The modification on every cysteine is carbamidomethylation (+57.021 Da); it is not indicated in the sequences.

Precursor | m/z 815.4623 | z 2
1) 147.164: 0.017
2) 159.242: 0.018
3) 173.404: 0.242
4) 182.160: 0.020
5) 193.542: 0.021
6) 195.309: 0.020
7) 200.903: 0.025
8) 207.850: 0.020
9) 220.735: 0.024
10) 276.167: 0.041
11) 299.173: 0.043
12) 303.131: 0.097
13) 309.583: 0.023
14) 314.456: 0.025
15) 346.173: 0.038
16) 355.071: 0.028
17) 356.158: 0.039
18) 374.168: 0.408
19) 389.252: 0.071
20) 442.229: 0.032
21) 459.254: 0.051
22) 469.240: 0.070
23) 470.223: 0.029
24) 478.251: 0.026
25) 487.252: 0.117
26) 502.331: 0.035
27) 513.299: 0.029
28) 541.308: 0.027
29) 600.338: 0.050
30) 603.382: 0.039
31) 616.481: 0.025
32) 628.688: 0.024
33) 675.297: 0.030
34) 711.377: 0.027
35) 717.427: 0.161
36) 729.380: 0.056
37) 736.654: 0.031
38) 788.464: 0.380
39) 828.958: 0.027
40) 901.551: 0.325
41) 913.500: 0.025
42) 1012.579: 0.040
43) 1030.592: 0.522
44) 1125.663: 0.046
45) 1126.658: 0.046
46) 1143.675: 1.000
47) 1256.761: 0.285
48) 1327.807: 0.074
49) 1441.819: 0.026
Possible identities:
#1 STNAILELANTLITR, probability 99%
Modified residues: none
Formula: C70H124N20O24
Calculated mass: 1628.9097 Da
Share of listed intensity explained: 84%
Bonds covered: 11 of 14
Observed mass: 1628.910 Da
Fragment ions: y10 = 1143.675, y9 = 1030.592, b4 = 374.168, y7 = 788.464, y8 = 901.551, y11 = 1256.761, y6 = 717.427, b5 = 487.252, b3 = 303.131, y12 = 1327.807, y3 = 389.252, b5-18 = 469.240, b7 = 729.380, a5 = 459.254, b6 = 600.338, y10-18 = 1125.663, y10-17 = 1126.658, int. NAI = 299.173, y2 = 276.167, y9-18 = 1012.579, y5 = 603.382, b4-18 = 356.158, a4 = 346.173, y4 = 502.331, b5-17 = 470.223, b9 = 913.500

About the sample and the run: Sample: Ferrimicrobium acidiphilum DSM 19497. Conditions of this sample: strain: DSM 19497; material: cells. The enzyme used for digestion was trypsin. These are HCD spectra acquired on Orbitrap Fusion.